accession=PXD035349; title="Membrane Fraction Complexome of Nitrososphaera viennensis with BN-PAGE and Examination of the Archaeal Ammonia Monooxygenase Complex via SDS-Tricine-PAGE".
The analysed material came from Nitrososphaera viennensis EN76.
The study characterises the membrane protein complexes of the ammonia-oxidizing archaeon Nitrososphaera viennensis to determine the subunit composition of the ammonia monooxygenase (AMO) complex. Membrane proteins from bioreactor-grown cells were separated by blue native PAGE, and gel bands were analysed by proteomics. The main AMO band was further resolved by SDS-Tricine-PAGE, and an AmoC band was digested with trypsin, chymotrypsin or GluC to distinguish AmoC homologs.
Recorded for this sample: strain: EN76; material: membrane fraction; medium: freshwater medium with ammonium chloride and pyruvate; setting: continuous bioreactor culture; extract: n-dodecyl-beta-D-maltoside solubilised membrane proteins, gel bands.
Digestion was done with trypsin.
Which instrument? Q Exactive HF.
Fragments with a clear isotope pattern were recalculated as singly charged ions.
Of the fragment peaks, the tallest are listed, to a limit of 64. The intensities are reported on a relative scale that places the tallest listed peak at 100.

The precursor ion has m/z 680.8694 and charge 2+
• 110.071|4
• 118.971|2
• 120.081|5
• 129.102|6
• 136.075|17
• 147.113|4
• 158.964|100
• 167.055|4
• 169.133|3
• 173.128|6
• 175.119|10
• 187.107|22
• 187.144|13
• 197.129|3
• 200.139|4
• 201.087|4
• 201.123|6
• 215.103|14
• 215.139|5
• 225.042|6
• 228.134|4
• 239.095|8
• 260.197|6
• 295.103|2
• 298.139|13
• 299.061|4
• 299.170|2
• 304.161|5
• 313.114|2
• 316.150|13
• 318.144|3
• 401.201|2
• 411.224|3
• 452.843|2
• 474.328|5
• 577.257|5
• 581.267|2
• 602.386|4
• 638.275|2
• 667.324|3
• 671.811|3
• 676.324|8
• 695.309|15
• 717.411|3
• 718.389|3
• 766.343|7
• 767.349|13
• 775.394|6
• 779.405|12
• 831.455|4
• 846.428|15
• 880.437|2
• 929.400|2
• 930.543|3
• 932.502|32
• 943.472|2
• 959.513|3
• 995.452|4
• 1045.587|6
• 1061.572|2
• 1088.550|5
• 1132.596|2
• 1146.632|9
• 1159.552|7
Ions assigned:
147.113	y(1)
260.197	y(2)
474.328	y(4)
602.386	y(6)
717.411	y(7)
831.455	y(8)
932.502	y(9)
1045.587	y(10)
1146.632	y(11)
215.103	b(2)
316.150	b(3)
129.102	y(1)-H2O
298.139	b(3)-H2O
411.224	b(4)-H2O
187.107	a(2)
Top candidate: DVTITNDGATILK (0.99)
Modifications: none | Theoretical neutral mass: 1359.7246 Da | Matched intensity: 29% | Observed mass: 1359.724 Da | Cleavage: one end was not made by the enzyme